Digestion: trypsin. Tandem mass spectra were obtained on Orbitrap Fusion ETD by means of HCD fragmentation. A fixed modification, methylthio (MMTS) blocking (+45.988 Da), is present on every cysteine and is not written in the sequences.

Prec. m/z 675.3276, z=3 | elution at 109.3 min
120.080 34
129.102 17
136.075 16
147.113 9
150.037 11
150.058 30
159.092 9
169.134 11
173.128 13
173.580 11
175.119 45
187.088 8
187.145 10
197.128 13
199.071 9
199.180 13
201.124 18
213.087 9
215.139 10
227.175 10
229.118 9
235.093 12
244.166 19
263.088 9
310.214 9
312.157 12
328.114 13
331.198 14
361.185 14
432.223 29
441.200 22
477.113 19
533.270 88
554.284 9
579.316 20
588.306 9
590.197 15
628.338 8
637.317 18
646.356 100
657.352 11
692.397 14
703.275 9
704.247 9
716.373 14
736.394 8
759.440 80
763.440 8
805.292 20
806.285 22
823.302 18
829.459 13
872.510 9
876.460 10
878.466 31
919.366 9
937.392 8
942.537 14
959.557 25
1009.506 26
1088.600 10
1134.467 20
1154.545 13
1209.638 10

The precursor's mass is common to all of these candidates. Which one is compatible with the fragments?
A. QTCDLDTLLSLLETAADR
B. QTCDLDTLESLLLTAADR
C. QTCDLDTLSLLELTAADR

Answer B: QTCDLDTLESLLLTAADR.

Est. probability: 99%
Fragment assignments: {"646.356": "y6", "533.270": "y5", "759.440": "y7", "175.119": "y1", "432.223": "y4", "959.557": "y9", "805.292": "b7-H2O", "477.113": "b4-NH3", "823.302": "b7", "201.124": "internal SL", "590.197": "b5-NH3", "942.537": "y9-NH3", "361.185": "y3", "197.128": "internal TL-H2O", "199.180": "internal LL-CO", "173.128": "internal SL-CO", "1088.600": "y10", "215.139": "internal TL", "227.175": "internal LL", "187.145": "internal TL-CO", "919.366": "b8-NH3", "229.118": "internal DL", "213.087": "b2-NH3", "704.247": "b6-H2O"}